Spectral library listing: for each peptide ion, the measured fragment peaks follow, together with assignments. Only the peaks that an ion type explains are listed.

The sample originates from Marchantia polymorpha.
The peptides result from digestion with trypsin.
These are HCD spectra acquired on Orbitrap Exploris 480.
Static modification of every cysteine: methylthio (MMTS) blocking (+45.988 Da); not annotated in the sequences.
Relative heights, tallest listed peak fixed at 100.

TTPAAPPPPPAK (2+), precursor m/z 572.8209
peak_mz 129.102 i 6 assignment y1-H2O
peak_mz 130.086 i 20 assignment y1-NH3
peak_mz 141.102 i 32 assignment int. PA-CO
peak_mz 143.081 i 3 assignment int. AA
peak_mz 147.113 i 6 assignment y1
peak_mz 167.118 i 2 assignment int. PP-CO
peak_mz 169.097 i 73 assignment int. PA
peak_mz 175.107 i 21 assignment a2
peak_mz 185.092 i 2 assignment b2-H2O
peak_mz 195.112 i 7 assignment int. PP
peak_mz 203.102 i 12 assignment b2
peak_mz 240.134 i 64 assignment int. PAA
peak_mz 266.150 i 6 assignment int. APP
peak_mz 270.144 i 2 assignment int. TPA
peak_mz 282.144 i 3 assignment b3-H2O
peak_mz 303.683 i 8 assignment y6^2
peak_mz 315.202 i 10 assignment y3
peak_mz 337.186 i 6 assignment int. PAAP
peak_mz 341.181 i 3 assignment int. TPAA
peak_mz 352.210 i 45 assignment y7^2
peak_mz 363.202 i 3 assignment int. APPP
peak_mz 371.191 i 4 assignment b4
peak_mz 387.728 i 3 assignment y8^2
peak_mz 394.244 i 2 assignment y4-H2O
peak_mz 412.255 i 27 assignment y4
peak_mz 424.219 i 5 assignment b5-H2O
peak_mz 434.238 i 4 assignment int. PAAPP
peak_mz 442.229 i 2 assignment b5
peak_mz 471.773 i 16 assignment y10^2
peak_mz 509.307 i 70 assignment y5
peak_mz 531.291 i 3 assignment int. PAAPPP
peak_mz 557.307 i 4 assignment int. PPPPPA
peak_mz 606.360 i 63 assignment y6
peak_mz 703.412 i 100 assignment y7
peak_mz 774.449 i 24 assignment y8
peak_mz 845.487 i 14 assignment y9
peak_mz 942.538 i 17 assignment y10
Posterior probability: 99%

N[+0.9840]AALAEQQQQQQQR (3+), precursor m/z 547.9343
peak_mz 157.133 i 30 assignment int. AL-CO
peak_mz 158.092 i 5 assignment y1-NH3
peak_mz 159.076 i 99 assignment a2
peak_mz 173.092 i 12 assignment int. AE-CO
peak_mz 175.119 i 47 assignment y1
peak_mz 185.128 i 31 assignment int. AL
peak_mz 187.071 i 100 assignment b2
peak_mz 201.087 i 17 assignment int. AE
peak_mz 230.113 i 10 assignment a3
peak_mz 240.098 i 59 assignment b3-H2O
peak_mz 256.165 i 10 assignment int. AAL
peak_mz 257.124 i 27 assignment int. QQ
peak_mz 258.108 i 95 assignment b3
peak_mz 286.151 i 10 assignment y2-NH3
peak_mz 303.177 i 32 assignment y2
peak_mz 311.134 i 7 assignment int. AEQ-H2O
peak_mz 329.145 i 13 assignment int. AEQ
peak_mz 343.197 i 12 assignment a4
peak_mz 371.191 i 24 assignment b4
peak_mz 385.182 i 11 assignment int. QQQ
peak_mz 431.235 i 46 assignment y3
peak_mz 442.229 i 27 assignment b5
peak_mz 457.204 i 6 assignment int. AEQQ
peak_mz 542.265 i 18 assignment parent-NH3^3
peak_mz 559.293 i 71 assignment y4
peak_mz 571.270 i 13 assignment b6
peak_mz 670.325 i 27 assignment y5-NH3
peak_mz 687.352 i 83 assignment y5
peak_mz 699.331 i 7 assignment b7
peak_mz 798.385 i 27 assignment y6-NH3
peak_mz 815.411 i 60 assignment y6
peak_mz 926.442 i 20 assignment y7-NH3
peak_mz 943.469 i 32 assignment y7
peak_mz 1054.497 i 13 assignment y8-NH3
peak_mz 1071.529 i 10 assignment y8
Posterior probability: 98%

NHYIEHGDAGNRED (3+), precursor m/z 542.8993
peak_mz 134.045 i 8 assignment y1
peak_mz 136.075 i 14 assignment immonium Y
peak_mz 224.114 i 16 assignment a2
peak_mz 235.082 i 63 assignment b2-NH3
peak_mz 245.077 i 6 assignment y2-H2O
peak_mz 249.098 i 7 assignment int. EH-H2O
peak_mz 249.160 i 18 assignment int. YI-CO
peak_mz 252.109 i 83 assignment b2
peak_mz 267.108 i 7 assignment int. EH
peak_mz 277.154 i 10 assignment int. YI
peak_mz 310.115 i 8 assignment int. HGD
peak_mz 389.167 i 8 assignment b6-NH3^2
peak_mz 398.144 i 8 assignment b3-NH3
peak_mz 415.173 i 14 assignment b3
peak_mz 475.192 i 13 assignment b8-NH3^2
peak_mz 483.706 i 5 assignment b8^2
peak_mz 485.702 i 43 assignment y9^2
peak_mz 504.885 i 26 assignment y13^3
peak_mz 511.227 i 7 assignment b4-NH3
peak_mz 528.256 i 11 assignment b4
peak_mz 537.224 i 10 assignment parent-NH3^3
peak_mz 541.218 i 11 assignment y10-H2O^2
peak_mz 550.221 i 12 assignment y10^2
peak_mz 590.252 i 38 assignment y5
peak_mz 606.765 i 9 assignment y11^2
peak_mz 640.271 i 10 assignment b5-NH3
peak_mz 657.296 i 17 assignment b5
peak_mz 661.289 i 77 assignment y6
peak_mz 688.296 i 24 assignment y12^2
peak_mz 776.314 i 35 assignment y7
peak_mz 833.337 i 100 assignment y8
peak_mz 970.398 i 19 assignment y9
peak_mz 1099.438 i 14 assignment y10
Posterior probability: 99%

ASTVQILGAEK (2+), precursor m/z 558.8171
peak_mz 129.066 i 7 assignment int. GA
peak_mz 129.102 i 36 assignment y1-H2O
peak_mz 130.086 i 20 assignment y1-NH3
peak_mz 131.081 i 23 assignment a2
peak_mz 141.066 i 9 assignment b2-H2O
peak_mz 147.113 i 40 assignment y1
peak_mz 159.076 i 28 assignment b2
peak_mz 173.128 i 55 assignment int. TV-CO
peak_mz 183.113 i 16 assignment int. TV-H2O
peak_mz 201.123 i 16 assignment int. TV
peak_mz 214.154 i 9 assignment int. QI-CO
peak_mz 228.134 i 18 assignment int. VQ
peak_mz 242.113 i 78 assignment b3-H2O
peak_mz 242.149 i 15 assignment int. QI
peak_mz 258.144 i 24 assignment y2-H2O
peak_mz 260.124 i 13 assignment b3
peak_mz 276.154 i 22 assignment y2
peak_mz 329.181 i 13 assignment y3-H2O
peak_mz 341.181 i 16 assignment b4-H2O
peak_mz 347.192 i 20 assignment y3
peak_mz 370.718 i 14 assignment y7-H2O^2
peak_mz 371.192 i 10 assignment int. LGAE
peak_mz 404.213 i 76 assignment y4
peak_mz 470.776 i 7 assignment y9-H2O^2
peak_mz 517.297 i 79 assignment y5
peak_mz 630.381 i 72 assignment y6
peak_mz 740.429 i 21 assignment y7-H2O
peak_mz 741.413 i 70 assignment y7-NH3
peak_mz 758.439 i 100 assignment y7
peak_mz 857.508 i 43 assignment y8
peak_mz 958.555 i 20 assignment y9
Posterior probability: 99%